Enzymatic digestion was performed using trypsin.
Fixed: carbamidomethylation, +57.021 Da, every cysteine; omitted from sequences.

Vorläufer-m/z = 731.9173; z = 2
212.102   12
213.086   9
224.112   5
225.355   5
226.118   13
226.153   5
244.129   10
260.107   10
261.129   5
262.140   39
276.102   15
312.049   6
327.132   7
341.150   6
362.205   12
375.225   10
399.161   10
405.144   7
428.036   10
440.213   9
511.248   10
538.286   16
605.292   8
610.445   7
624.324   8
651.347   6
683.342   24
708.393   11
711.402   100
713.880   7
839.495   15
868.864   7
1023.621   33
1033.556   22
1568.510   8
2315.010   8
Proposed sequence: DPNLAIKPPQLEK
Reliability: secure
PTMs: none
Calculated mass: 1461.8191 Da
Bond coverage: 6 of 12
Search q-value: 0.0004
Peaks accounted for: 213.086 is b2, 327.132 is b3, 440.213 is b4, 511.248 is b5, 711.402 is y6, 839.495 is y7, 1023.621 is y9